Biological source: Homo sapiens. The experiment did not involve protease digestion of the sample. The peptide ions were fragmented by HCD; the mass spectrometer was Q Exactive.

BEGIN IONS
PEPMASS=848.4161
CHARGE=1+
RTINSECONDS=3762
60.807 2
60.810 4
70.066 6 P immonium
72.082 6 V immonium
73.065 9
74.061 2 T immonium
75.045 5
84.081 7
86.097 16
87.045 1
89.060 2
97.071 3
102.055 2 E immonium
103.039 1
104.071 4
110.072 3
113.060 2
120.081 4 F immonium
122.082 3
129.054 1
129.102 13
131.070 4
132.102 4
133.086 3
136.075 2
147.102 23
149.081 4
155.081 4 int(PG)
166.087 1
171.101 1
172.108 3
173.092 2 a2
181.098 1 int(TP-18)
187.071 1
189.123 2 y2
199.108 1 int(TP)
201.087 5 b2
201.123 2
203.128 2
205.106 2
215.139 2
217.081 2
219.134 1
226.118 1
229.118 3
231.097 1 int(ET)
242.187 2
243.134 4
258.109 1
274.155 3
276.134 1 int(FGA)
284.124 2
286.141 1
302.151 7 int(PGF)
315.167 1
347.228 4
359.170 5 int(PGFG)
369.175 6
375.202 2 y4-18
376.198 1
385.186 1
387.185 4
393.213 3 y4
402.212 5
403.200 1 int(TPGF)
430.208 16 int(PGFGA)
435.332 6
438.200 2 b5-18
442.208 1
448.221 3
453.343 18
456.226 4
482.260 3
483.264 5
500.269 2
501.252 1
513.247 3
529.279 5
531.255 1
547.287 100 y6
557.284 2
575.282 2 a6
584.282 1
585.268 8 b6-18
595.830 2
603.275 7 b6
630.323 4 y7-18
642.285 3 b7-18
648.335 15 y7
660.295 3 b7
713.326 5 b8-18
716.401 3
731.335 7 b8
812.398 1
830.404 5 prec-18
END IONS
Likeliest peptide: AETPGFGAV, high
Modifications: none
Formula: C38H57N9O13
Calculated monoisotopic mass: 847.4076 Da
Bonds covered: 6 of 8
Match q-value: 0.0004
Measured neutral mass: 847.409 Da